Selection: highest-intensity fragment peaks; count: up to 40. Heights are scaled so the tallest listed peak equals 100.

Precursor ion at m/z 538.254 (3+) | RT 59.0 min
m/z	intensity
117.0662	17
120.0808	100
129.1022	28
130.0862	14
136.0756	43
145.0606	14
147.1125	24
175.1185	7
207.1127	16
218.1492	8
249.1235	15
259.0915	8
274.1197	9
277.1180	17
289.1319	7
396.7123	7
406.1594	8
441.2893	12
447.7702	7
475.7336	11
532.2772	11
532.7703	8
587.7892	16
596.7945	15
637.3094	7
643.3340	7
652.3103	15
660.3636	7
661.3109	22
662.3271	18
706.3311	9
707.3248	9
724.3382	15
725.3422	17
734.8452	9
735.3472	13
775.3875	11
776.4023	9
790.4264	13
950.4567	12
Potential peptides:
- GSFEELC(+57.02)KNQC(+71.04)VK [0.70]
Measured neutral mass: 1611.740 Da
Labelled peaks:
117.0662,a(2)
120.0808,imm F
129.1022,y(1)-H2O
130.0862,y(1)-NH3
145.0606,b(2)
147.1125,y(1)
249.1235,int FE-CO
259.0915,int EE
274.1197,b(3)-H2O
277.1180,int FE
289.1319,int C(+57.02)K
406.1594,int FEE
475.7336,y(7) 2+
532.2772,y(8) 2+
587.7892,y(9)-H2O 2+
596.7945,y(9) 2+
652.3103,y(10)-H2O 2+
661.3109,y(10) 2+
662.3271,y(5)
734.8452,y(11) 2+
735.3472,y(11) 2+ 13C
790.4264,y(6)
950.4567,y(7)

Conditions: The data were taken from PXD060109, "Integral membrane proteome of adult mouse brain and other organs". The material is from Mus musculus. Recorded for this sample: genotype: wild type; material: intestine; extract: integral membrane fraction (carbonate-extracted); time: adult. The proteins were cleaved with trypsin.